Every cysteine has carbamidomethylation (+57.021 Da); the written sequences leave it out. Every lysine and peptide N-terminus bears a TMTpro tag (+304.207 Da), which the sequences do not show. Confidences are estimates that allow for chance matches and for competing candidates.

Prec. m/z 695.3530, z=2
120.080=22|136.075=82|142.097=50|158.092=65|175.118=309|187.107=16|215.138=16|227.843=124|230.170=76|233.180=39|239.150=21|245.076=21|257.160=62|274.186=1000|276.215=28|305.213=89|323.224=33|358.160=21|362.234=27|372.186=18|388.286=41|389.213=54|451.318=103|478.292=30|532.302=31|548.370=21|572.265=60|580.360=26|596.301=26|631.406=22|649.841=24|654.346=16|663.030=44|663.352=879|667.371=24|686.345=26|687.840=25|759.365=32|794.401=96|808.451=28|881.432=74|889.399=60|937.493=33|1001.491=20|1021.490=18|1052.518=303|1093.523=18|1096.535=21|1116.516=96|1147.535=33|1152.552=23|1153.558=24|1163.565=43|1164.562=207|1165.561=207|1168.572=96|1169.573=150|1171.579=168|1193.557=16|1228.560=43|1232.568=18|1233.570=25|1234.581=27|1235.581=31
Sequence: GM[Oxidation]SYLEDVR
Confidence: secure
Cleavages seen: 7 of 8
Protein's organism: Homo sapiens
Neutral mass: 1388.691 Da
Peak annotations: 136.08 = immonium Y; 158.09 = y1-NH3+; 175.12 = y1+; 257.16 = y2-NH3+; 274.19 = y2+; 305.21 = intact tag; 358.16 = internal LED; 362.23 = b1+; 372.19 = y3-NH3+; 389.21 = y3+; 532.30 = b3-CH4SO+; 596.30 = b3+; 663.35 = precursor-CH4SO++; 686.35 = precursor-H2O++; 759.37 = b4+; 794.40 = y6+; 808.45 = b5-CH4SO+; 881.43 = y7+; 937.49 = b6-CH4SO+; 1001.49 = b6+; 1052.52 = b7-CH4SO+; 1116.52 = b7+

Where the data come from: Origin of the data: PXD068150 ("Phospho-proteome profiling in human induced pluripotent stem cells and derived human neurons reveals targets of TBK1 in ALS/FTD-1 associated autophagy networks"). Taxonomy: Homo sapiens. Conditions of this sample: method: TMTpro 18-plex, Orbitrap HCD MS2. Protein cleavage by trypsin. MS2 fragmentation method: HCD.